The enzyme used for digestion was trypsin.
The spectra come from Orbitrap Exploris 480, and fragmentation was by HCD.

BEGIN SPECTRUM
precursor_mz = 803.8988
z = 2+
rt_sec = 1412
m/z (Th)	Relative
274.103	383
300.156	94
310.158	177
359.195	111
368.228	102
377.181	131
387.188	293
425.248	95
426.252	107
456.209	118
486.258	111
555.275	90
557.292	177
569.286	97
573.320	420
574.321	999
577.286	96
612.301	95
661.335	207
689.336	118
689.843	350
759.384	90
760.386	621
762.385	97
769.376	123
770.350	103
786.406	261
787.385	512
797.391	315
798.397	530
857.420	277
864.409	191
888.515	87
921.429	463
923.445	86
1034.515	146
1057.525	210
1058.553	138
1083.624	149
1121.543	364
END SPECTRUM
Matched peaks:
864.409  y7
921.429  y8 +G
1034.515  y9 +I
1121.543  y10 +S
760.386  y14²⁺
274.103  b3 +SAD
387.188  b4 +L
486.258  b5 +V
555.275  b6-H2O
359.195  a4
300.156  int. ADL
Possible sequences:
#1 SADLVSIGPM[+15.9949]LQGM[+15.9949]R, 0.99
Mods: oxidation on M10 and oxidation on M14
Elemental formula: C66H115N19O23S2
Monoisotopic mass: 1605.7855 Da
Error: -1.5 ppm
Explained intensity: 31%
Backbone bonds with an ion: 7 of 14
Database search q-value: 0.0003